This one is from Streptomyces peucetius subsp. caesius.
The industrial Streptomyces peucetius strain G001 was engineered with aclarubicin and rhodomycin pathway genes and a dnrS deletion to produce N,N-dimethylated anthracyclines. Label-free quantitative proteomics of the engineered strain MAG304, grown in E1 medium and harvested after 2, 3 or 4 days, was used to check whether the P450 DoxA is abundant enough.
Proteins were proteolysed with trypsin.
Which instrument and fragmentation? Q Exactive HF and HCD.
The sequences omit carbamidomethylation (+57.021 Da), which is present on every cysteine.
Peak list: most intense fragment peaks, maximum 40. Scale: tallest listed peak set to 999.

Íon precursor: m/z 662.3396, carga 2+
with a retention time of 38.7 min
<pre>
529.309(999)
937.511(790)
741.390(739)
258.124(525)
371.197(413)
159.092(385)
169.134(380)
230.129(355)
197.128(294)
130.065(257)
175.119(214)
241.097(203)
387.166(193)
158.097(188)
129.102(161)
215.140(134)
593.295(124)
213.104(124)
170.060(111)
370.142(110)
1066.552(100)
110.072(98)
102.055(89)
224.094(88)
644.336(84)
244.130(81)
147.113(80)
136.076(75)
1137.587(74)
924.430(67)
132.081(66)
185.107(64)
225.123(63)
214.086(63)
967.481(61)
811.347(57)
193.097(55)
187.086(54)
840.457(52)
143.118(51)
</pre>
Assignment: WAEPVPDGPTVR
Probability: 0.99
Not ruled out: -
Mods: none
Chemical formula: C60H90N16O18
Share of listed intensity explained: 70%
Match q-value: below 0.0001
Taxon: Streptomyces peucetius
Annotated peaks: 175.12 (y1) | 529.31 (y5) | 644.34 (y6) | 741.39 (y7) | 371.20 (y7^2) | 840.46 (y8) | 937.51 (y9) | 1066.55 (y10) | 1137.59 (y11) | 258.12 (b2) | 387.17 (b3) | 230.13 (a2) | 169.13 (int. PV-28) | 197.13 (int. PV) | 102.06 (Imm-E) | 159.09 (Imm-W)